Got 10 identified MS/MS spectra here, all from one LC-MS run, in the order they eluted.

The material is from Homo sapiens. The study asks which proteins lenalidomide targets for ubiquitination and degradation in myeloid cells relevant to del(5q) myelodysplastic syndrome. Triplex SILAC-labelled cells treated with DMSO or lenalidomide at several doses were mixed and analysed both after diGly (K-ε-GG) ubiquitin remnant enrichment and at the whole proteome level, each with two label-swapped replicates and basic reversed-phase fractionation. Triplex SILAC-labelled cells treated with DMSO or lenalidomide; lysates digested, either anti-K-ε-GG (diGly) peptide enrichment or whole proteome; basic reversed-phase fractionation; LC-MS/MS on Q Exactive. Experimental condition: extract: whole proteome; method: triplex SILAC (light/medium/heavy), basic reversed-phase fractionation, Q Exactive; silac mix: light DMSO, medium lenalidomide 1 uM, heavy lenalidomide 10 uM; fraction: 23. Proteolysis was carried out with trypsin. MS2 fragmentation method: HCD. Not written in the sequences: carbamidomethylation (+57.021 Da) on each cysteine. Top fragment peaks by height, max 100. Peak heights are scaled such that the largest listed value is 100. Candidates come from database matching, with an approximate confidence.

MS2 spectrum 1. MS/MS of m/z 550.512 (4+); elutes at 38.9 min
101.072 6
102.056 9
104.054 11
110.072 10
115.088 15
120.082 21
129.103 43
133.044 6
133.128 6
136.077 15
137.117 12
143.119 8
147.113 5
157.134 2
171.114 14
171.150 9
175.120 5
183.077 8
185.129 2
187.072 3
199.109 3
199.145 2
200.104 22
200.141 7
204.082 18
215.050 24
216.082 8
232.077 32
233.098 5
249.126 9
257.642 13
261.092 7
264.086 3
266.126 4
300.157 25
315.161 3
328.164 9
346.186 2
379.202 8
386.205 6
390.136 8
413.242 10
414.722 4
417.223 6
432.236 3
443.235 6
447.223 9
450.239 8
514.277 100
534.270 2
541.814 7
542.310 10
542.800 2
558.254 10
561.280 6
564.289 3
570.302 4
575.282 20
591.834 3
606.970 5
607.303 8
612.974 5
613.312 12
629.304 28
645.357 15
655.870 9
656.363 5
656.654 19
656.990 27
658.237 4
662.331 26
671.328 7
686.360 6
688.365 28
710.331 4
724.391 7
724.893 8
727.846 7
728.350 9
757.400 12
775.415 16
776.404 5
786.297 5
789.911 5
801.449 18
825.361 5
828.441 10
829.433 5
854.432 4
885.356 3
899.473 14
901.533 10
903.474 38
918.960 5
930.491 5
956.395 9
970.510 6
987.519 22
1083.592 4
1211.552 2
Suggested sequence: ACMEEMHQVAIAAKDPANGR
Confidence in the match: 99%
Close rivals: none in contention
Order not shown by the fragments: A1-C2, A10-I11, N18-G19
Peak labels: immonium Q 101.072, immonium E 102.056, immonium M 104.054, immonium H 110.072, immonium C(cam) 133.044, y(1) 175.120, a(2) 204.082, b(2) 232.077, y(5)-17(2+) 249.126, y(5)(2+) 257.642, y(3) 346.186, y(7)(2+) 379.202, AAKD internal 386.205, MEE internal 390.136, y(8)(2+) 414.722, y(4) 417.223, y(9)(2+) 450.239, y(5) 514.277, y(12)(2+) 591.834, y(17)(3+) 612.974, y(6) 629.304, y(13)(2+) 655.870, y(18)(3+) 656.654, y(18)(3+) iso1 656.990, y(14)(2+) 724.391, y(14)(2+) iso1 724.893, y(7) 757.400, y(15)(2+) 789.911, y(8) 828.441, y(16)(2+) 854.432, y(9) 899.473, y(17)(2+) 918.960, y(11) 1083.592

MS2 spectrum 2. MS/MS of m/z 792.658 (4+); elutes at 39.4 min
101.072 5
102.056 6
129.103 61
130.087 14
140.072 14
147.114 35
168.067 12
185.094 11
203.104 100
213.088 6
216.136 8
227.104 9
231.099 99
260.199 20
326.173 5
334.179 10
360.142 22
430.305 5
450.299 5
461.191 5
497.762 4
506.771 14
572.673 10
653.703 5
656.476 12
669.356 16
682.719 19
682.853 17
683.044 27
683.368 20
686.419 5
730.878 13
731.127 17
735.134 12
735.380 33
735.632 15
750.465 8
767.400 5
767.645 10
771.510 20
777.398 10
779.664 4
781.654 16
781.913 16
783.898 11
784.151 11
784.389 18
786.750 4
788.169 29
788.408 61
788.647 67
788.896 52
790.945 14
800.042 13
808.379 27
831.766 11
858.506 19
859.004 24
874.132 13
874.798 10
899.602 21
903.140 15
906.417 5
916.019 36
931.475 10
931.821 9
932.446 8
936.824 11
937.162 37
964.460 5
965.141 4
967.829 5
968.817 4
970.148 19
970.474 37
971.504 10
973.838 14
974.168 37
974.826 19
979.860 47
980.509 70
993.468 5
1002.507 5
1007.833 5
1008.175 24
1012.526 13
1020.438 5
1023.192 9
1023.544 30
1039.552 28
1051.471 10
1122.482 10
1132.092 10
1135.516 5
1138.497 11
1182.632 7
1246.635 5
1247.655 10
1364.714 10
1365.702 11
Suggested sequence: TEETSKETSESQDSEKENTKKDLLGIIK
Confidence in the match: 99%
Close rivals: none in contention
Order not shown by the fragments: T1-E2, E7-T8, S9-E10, S14-E15, E17-N18, T19-K20
Peak labels: immonium Q 101.072, immonium E 102.056, y(1)-18 129.103, y(1)-17 130.087, y(1) 147.114, a(2) 203.104, b(2)-18 213.088, b(2) 231.099, y(2) 260.199, b(3) 360.142, y(4) 430.305, y(8)(2+) 450.299, b(4) 461.191, y(15)(3+) 572.673, y(17)(3+) 653.703, y(6) 656.476, y(18)(3+) 682.719, y(12)(2+) 686.419, y(26)(4+) 735.134, y(26)(4+) iso1 735.380, y(26)(4+) iso2 735.632, y(13)(2+) 750.465, y(7) 771.510, y(15)(2+) 858.506, y(15)(2+) iso1 859.004, y(23)(3+) 874.132, y(8) 899.602, y(24)(3+) 903.140, b(8) 906.417, y(16)(2+) 916.019, b(25)(3+) 932.446, y(25)(3+) 936.824, b(26)(3+) 970.148, b(27)(3+) 1007.833, b(18)(2+) 1020.438, b(10) 1122.482, y(22)(2+) 1246.635

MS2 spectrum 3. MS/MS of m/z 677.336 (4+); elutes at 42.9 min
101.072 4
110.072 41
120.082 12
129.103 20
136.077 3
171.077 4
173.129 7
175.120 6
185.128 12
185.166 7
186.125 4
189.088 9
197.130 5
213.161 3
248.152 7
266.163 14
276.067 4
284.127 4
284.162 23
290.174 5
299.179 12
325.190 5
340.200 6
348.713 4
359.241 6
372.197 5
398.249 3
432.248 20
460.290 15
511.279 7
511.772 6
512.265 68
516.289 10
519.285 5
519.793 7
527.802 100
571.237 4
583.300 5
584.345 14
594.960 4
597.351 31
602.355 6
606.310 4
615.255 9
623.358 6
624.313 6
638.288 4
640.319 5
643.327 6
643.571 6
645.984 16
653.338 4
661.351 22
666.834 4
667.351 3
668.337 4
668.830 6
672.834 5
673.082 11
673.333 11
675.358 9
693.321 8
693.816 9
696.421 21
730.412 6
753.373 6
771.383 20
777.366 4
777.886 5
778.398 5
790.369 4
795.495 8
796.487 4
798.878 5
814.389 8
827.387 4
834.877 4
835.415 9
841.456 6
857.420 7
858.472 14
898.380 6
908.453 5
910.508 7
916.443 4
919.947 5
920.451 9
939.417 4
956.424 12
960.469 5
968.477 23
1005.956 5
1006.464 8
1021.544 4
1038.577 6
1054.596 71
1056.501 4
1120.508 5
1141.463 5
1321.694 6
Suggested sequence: HKGDVSFPGGKCDPADQDVVHTALR
Confidence in the match: 98%
Close rivals: none in contention
Order not shown by the fragments: H1-K2, G3-S6, G9-K11, C12-D13, P14-A15, A23-L24
Peak labels: immonium Q 101.072, immonium H 110.072, immonium F 120.082, y(1) 175.120, b(2)-18 248.152, b(2) 266.163, DPA internal 284.127, y(5)-18(2+) 290.174, y(5)(2+) 299.179, y(6)-17(2+) 340.200, y(6)(2+) 348.713, y(3) 359.241, y(7)(2+) 398.249, y(4) 460.290, y(9)-17(2+) 511.279, y(9)(2+) 519.793, y(5) 597.351, PGGKCD internal 615.255, b(6) 624.313, y(18)(3+) 645.984, y(12)(2+) 661.351, precursor-18(4+) 672.834, precursor-17(4+) 673.082, precursor-17(4+) iso1 673.333, b(13)(2+) 693.321, y(6) 696.421, b(7)-18 753.373, b(7) 771.383, b(15)(2+) 777.366, y(14)-17(2+) 790.369, y(7) 795.495, y(14)(2+) 798.878, y(23)(3+) 814.389, b(16)(2+) 834.877, y(8) 910.508, y(17)(2+) 919.947, y(17)(2+) iso1 920.451, b(18)(2+) 956.424, y(18)(2+) 968.477, b(19)(2+) 1005.956, b(19)(2+) iso1 1006.464, y(9)-17 1021.544, y(9) 1038.577, y(12) 1321.694

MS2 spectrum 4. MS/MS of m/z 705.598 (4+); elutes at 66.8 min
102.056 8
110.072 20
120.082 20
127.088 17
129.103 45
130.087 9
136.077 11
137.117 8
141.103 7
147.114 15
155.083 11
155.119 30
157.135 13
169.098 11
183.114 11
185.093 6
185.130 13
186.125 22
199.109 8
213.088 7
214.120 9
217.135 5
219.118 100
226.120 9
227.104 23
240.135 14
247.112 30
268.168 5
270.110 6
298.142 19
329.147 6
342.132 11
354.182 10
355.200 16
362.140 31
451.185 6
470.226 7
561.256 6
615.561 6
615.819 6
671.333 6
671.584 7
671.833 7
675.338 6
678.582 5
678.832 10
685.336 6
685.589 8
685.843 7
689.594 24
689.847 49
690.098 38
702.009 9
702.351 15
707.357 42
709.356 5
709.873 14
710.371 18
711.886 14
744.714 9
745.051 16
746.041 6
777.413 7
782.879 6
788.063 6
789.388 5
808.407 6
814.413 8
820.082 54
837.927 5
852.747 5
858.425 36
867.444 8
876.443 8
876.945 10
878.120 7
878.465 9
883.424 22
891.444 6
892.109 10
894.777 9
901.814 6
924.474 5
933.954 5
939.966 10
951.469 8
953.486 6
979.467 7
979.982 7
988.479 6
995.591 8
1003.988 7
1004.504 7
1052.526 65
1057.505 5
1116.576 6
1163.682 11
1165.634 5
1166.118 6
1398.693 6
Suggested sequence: M[+15.9949]VDPEKPQLGMIDRWYHPGCFVK
Confidence in the match: 99%
Close rivals: none in contention
Order not shown by the fragments: P4-E5, G10-M11, I12-D13, R14-Y16, P18-V22
Peak labels: immonium E 102.056, immonium H 110.072, immonium F 120.082, y(1)-18 129.103, y(1)-17 130.087, immonium Y 136.077, y(1) 147.114, b(2)-64 183.114, a(2) 219.118, b(2) 247.112, b(3)-64 298.142, DPE internal 342.132, y(6)(2+) 354.182, PEK internal 355.200, b(3) 362.140, DPEK internal 470.226, PGCFV internal 561.256, y(10)(2+) 675.338, precursor-64(4+) 689.594, precursor-64(4+) iso1 689.847, precursor-64(4+) iso2 690.098, y(6) 707.357, y(18)(3+) 744.714, y(18)(3+) iso1 745.051, y(12)(2+) 789.388, y(20)(3+) 820.082, y(21)(3+) 858.425, y(14)(2+) 883.424, y(22)(3+) 891.444, y(15)(2+) 939.966, b(16)-18(2+) 979.467, b(16)(2+) 988.479, y(16)(2+) 1003.988, y(17)(2+) 1052.526, y(18)(2+) 1116.576

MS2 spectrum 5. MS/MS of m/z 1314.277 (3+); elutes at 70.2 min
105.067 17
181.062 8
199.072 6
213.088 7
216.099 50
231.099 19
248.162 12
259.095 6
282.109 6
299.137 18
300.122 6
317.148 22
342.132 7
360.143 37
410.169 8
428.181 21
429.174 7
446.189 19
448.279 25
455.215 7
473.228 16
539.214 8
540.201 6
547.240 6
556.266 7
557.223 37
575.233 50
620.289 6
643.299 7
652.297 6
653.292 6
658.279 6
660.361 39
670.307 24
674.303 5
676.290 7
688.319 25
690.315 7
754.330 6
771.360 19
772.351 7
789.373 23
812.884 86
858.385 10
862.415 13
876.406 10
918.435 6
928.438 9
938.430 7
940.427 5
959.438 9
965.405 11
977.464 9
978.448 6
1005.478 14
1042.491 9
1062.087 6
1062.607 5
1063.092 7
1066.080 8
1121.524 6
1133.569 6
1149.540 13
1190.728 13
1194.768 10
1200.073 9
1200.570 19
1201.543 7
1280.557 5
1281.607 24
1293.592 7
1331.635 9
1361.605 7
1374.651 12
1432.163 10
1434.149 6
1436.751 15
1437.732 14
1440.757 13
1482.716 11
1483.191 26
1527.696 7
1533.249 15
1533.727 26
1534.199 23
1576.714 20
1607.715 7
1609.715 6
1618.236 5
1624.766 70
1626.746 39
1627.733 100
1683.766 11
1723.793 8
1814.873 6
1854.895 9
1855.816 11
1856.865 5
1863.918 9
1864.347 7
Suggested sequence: SQTEEITSTTDSVYTGGTEVMVPSFCKSEEPDSITK
Confidence in the match: 99%
Close rivals: none in contention
Order not shown by the fragments: S1-Q2, G16-E19, S24-F25, P31-D32, S33-I34, T35-K36
Peak labels: b(2)-17 199.072, PD internal 213.088, b(2) 216.099, TE internal 231.099, y(2) 248.162, EE internal 259.095, b(3)-18 299.137, b(3)-17 300.122, b(3) 317.148, EPD internal 342.132, TEE internal 360.143, b(4)-18 428.181, b(4) 446.189, y(4) 448.279, TEEI internal 473.228, a(5) 547.240, b(5)-18 557.223, b(5) 575.233, PSFCK internal 620.289, y(6) 660.361, b(6)-18 670.307, b(6) 688.319, b(7)-18 771.360, b(7)-17 772.351, b(7) 789.373, y(14)(2+) 812.884, b(8)-18 858.385, y(15)(2+) 862.415, b(8) 876.406, y(8) 918.435, b(9)-18 959.438, y(17)(2+) 977.464, y(9) 1005.478, y(10) 1133.569, y(21)(2+) 1149.540, y(22)(2+) 1200.073, y(22)(2+) iso1 1200.570, b(12) 1280.557, y(23)(2+) 1281.607, y(11) 1293.592, b(13)-18 1361.605, y(25)(2+) 1374.651, y(26)(2+) 1432.163, y(27)(2+) 1482.716, y(13) 1527.696, b(29)(2+) 1576.714, y(14)-17 1607.715, y(30)-18(2+) 1618.236, y(14) 1624.766, y(31)(2+) 1683.766, y(16) 1854.895

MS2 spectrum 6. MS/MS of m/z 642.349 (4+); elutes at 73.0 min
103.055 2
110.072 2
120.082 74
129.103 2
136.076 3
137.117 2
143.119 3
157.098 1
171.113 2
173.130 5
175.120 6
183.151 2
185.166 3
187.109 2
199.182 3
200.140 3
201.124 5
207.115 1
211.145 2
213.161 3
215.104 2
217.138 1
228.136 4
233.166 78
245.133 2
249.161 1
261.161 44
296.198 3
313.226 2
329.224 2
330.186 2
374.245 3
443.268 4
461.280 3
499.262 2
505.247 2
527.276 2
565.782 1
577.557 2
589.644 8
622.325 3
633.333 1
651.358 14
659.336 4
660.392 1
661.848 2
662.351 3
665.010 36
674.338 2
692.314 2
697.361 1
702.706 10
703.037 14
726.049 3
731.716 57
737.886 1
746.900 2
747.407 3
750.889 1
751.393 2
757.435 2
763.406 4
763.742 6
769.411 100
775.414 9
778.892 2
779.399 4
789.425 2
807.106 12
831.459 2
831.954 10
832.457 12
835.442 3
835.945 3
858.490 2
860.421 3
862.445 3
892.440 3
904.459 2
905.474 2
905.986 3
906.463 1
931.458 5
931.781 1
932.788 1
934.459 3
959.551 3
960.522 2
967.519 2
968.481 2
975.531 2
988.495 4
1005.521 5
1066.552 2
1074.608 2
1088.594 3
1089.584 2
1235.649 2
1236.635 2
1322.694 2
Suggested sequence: FLLSLPEHRGDAAVRDELMAAVR
Confidence in the match: 99%
Close rivals: none in contention
Order not shown by the fragments: P6-E7, H8-D11, A12-R15, D16-E17, L18-V22
Peak labels: immonium H 110.072, immonium F 120.082, AV-28 internal 143.119, AV internal 171.113, LS-28 internal 173.130, y(1) 175.120, LP-28 internal 183.151, LS internal 201.124, LP internal 211.145, LM-28 internal 217.138, a(2) 233.166, LM internal 245.133, b(2) 261.161, b(3) 374.245, b(4)-18 443.268, b(4) 461.280, y(16)(3+) 589.644, b(11)(2+) 633.333, y(12)(2+) 651.358, y(6) 660.392, y(18)(3+) 665.010, PEHRGD internal 692.314, y(19)(3+) 702.706, y(19)(3+) iso1 703.037, y(20)(3+) 731.716, y(21)(3+) 769.411, y(22)(3+) 807.106, y(8) 904.459, y(18)-17(2+) 988.495

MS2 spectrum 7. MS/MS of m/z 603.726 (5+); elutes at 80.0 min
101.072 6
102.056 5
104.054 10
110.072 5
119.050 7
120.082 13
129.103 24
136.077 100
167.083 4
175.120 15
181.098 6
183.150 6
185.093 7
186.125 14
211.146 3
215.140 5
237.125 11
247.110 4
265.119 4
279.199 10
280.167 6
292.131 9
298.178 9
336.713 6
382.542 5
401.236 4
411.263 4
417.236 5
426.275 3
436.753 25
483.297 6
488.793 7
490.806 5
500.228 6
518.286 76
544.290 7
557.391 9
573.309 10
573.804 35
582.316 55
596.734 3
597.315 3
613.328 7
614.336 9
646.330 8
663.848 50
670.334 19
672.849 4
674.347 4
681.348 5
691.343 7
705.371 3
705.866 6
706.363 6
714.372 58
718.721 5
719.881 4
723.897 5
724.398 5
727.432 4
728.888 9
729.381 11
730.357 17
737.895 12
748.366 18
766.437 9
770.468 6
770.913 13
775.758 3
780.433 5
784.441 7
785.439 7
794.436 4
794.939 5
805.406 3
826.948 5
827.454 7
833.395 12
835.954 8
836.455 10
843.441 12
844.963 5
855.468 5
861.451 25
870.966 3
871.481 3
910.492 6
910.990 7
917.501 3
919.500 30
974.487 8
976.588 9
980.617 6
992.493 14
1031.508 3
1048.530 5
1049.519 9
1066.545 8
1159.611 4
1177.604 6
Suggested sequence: ELRYEGLMGKPSILTYQYAEDLIRR
Confidence in the match: 99%
Close rivals: none in contention
Order not shown by the fragments: E1-E5, L22-R24
Peak labels: immonium Q 101.072, a(1) 102.056, immonium M 104.054, immonium Y 136.077, PS-18 internal 167.083, y(1) 175.120, PS internal 185.093, GK internal 186.125, a(2) 215.140, TY-28 internal 237.125, TY-18 internal 247.110, TY internal 265.119, y(4)(2+) 279.199, PSI-18 internal 280.167, YQ internal 292.131, PSI internal 298.178, y(5)(2+) 336.713, y(6)(2+) 401.236, PSIL internal 411.263, KPSI internal 426.275, y(7)(2+) 436.753, y(8)(2+) 518.286, b(4)-18 544.290, y(4) 557.391, y(9)-18(2+) 573.309, y(9)-17(2+) 573.804, y(9)(2+) 582.316, y(10)(2+) 663.848, b(12)(2+) 681.348, b(5) 691.343, y(11)-18(2+) 705.371, y(11)(2+) 714.372, y(18)(3+) 718.721, b(13)-18(2+) 728.888, b(13)-17(2+) 729.381, b(6)-18 730.357, b(13)(2+) 737.895, b(6) 748.366, y(12)(2+) 770.913, y(6)-17 784.441, b(14)(2+) 794.436, b(14)(2+) iso1 794.939, y(13)(2+) 827.454, b(15)-18(2+) 835.954, b(15)-17(2+) 836.455, b(7)-18 843.441, b(15)(2+) 844.963, y(7)-17 855.468, b(7) 861.451, y(14)(2+) 870.966, y(15)-18(2+) 910.492, y(15)-17(2+) 910.990, y(15)(2+) 919.500, b(8)-18 974.487, b(8) 992.493, b(9)-18 1031.508, b(9) 1049.519, b(10) 1177.604

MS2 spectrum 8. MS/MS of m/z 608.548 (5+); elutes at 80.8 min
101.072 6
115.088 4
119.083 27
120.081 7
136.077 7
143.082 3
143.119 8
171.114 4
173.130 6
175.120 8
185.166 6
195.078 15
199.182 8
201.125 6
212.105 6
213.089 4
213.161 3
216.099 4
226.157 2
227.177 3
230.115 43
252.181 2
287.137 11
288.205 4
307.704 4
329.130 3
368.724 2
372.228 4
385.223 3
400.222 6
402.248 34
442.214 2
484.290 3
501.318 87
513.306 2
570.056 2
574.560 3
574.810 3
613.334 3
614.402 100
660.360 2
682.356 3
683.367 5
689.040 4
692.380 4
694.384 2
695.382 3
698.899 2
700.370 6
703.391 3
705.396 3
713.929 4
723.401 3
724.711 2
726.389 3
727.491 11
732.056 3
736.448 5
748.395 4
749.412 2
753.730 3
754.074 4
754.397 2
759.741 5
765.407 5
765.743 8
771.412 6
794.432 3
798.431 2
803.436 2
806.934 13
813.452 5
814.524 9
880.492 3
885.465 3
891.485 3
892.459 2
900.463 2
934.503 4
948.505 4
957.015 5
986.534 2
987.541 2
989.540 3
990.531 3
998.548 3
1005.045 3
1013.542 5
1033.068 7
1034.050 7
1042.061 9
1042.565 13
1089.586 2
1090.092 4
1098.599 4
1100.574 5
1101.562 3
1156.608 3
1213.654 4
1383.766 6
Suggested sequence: TQGLLSEILRKEEDPKTASQSLLVNLR
Confidence in the match: 99%
Close rivals: none in contention
Order not shown by the fragments: T1-Q2, S6-L9, R10-E13, P15-K16, T17-Q20
Peak labels: immonium Q 101.072, GL-28 internal 143.119, GL internal 171.114, LS-28 internal 173.130, y(1) 175.120, LV-28 internal 185.166, LL-28 internal 199.182, LS internal 201.125, b(2)-18 212.105, b(2)-17 213.089, LV internal 213.161, SQ internal 216.099, PK internal 226.157, LL internal 227.177, b(2) 230.115, b(3) 287.137, y(2) 288.205, y(5)(2+) 307.704, a(4) 372.228, y(3)-17 385.223, b(4) 400.222, y(3) 402.248, y(4)-17 484.290, y(4) 501.318, b(5) 513.306, b(16)(3+) 613.334, y(5) 614.402, y(18)(3+) 695.382, y(13)(2+) 713.929, y(6) 727.491, b(13)(2+) 749.412, b(21)(3+) 771.412, b(14)-17(2+) 798.431, b(14)(2+) 806.934, y(7) 814.524, y(23)(3+) 880.492, y(16)-18(2+) 891.485, b(21)(2+) 1156.608

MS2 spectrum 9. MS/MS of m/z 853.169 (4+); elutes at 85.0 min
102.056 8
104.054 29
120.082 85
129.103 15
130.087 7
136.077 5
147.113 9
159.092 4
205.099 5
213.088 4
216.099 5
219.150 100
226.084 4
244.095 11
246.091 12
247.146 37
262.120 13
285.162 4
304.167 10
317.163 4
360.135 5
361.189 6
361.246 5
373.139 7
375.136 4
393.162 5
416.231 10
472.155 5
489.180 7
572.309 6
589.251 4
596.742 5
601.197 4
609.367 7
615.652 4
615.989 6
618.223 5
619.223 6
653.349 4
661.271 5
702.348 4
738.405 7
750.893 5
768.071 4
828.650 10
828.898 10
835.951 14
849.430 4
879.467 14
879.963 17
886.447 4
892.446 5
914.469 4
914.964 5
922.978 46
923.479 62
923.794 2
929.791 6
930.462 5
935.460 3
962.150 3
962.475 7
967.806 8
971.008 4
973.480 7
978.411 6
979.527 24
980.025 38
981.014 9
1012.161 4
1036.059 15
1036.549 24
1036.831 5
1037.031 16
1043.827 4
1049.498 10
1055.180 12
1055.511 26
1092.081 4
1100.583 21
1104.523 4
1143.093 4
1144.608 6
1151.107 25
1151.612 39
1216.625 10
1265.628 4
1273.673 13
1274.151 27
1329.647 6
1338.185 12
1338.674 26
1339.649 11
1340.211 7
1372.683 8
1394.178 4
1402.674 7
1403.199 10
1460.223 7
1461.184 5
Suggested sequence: VFGGMNEENMTELLSSGLKNDYNKETFTLK
Confidence in the match: 99%
Close rivals: none in contention
Order not shown by the fragments: V1-F2, G17-L18, N20-D21, Y22-K24, T26-F27, T28-L29
Peak labels: immonium E 102.056, immonium M 104.054, immonium F 120.082, y(1)-18 129.103, y(1)-17 130.087, immonium Y 136.077, y(1) 147.113, FG internal 205.099, NE-28 internal 216.099, a(2) 219.150, NE-18 internal 226.084, NE internal 244.095, MN internal 246.091, b(2) 247.146, FGG internal 262.120, b(3) 304.167, GGMN internal 360.135, b(4) 361.189, y(3) 361.246, NEE internal 373.139, MNE internal 375.136, FGGM internal 393.162, y(9)(2+) 572.309, b(6)-17 589.251, y(5) 609.367, y(16)(3+) 615.652, y(16)(3+) iso1 615.989, y(17)(3+) 653.349, y(6) 738.405, y(12)(2+) 750.893, y(14)(2+) 835.951, y(22)(3+) 849.430, y(15)(2+) 879.467, y(15)(2+) iso1 879.963, y(23)(3+) 892.446, y(16)-17(2+) 914.469, y(16)-17(2+) iso1 914.964, y(16)(2+) 922.978, y(16)(2+) iso1 923.479, y(24)(3+) 935.460, y(17)-17(2+) 971.008, y(25)(3+) 973.480, b(9) 978.411, y(17)(2+) 979.527, y(17)(2+) iso1 980.025, y(18)(2+) 1036.059, y(28)(3+) 1055.180, y(28)(3+) iso1 1055.511, y(19)-17(2+) 1092.081, y(19)(2+) 1100.583, y(20)(2+) 1151.107, y(20)(2+) iso1 1151.612, y(21)(2+) 1216.625, y(22)(2+) 1273.673, y(23)-17(2+) 1329.647, y(23)(2+) 1338.185, y(11) 1372.683, y(24)-17(2+) 1394.178, y(24)(2+) 1402.674

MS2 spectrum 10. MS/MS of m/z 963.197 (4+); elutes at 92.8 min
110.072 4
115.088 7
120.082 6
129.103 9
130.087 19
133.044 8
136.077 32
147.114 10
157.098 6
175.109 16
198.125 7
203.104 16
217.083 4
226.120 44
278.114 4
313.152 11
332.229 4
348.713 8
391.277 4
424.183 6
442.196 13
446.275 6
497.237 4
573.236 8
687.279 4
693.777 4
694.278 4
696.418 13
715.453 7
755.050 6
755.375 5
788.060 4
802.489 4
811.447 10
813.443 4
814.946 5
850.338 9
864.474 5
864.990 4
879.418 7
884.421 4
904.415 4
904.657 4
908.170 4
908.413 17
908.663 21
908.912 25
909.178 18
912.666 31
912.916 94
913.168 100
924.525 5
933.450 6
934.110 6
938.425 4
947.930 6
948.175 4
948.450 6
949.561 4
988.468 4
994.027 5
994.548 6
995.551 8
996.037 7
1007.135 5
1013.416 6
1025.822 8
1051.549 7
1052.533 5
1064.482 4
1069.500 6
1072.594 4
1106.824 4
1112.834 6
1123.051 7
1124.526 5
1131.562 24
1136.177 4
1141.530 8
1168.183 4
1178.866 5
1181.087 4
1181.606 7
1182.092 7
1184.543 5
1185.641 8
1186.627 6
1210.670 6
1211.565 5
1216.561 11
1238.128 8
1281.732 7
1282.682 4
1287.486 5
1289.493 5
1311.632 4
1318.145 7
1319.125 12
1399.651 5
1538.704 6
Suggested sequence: TTPQSEMGGYYCNVCDCVVKDSINFLDHINGKK
Confidence in the match: 99%
Close rivals: none in contention
Order not shown by the fragments: P3-Q4, S5-E6, G8-Y10, C17-V18, K20-I23, N24-F25, H28-I29, G31-K32
Peak labels: immonium H 110.072, immonium F 120.082, y(1)-18 129.103, y(1)-17 130.087, immonium C(cam) 133.044, immonium Y 136.077, y(1) 147.114, a(2) 175.109, b(2) 203.104, GGY internal 278.114, PQS internal 313.152, y(3) 332.229, y(6)(2+) 348.713, PQSE internal 442.196, y(4) 446.275, b(5)-18 497.237, PQSEM internal 573.236, y(6) 696.418, y(7) 811.447, y(14)(2+) 814.946, y(15)(2+) 864.474, y(31)(4+) 912.666, y(31)(4+) iso1 912.916, y(31)(4+) iso2 913.168, y(8) 924.525, y(23)(3+) 933.450, y(17)(2+) 994.027, y(26)(3+) 1025.822, y(18)(2+) 1051.549, y(27)(3+) 1069.500, y(19)-17(2+) 1123.051, y(19)(2+) 1131.562, y(29)(3+) 1141.530, y(20)(2+) 1181.087, y(10) 1185.641, y(31)(3+) 1216.561, y(21)(2+) 1238.128, y(22)(2+) 1318.145, y(23)(2+) 1399.651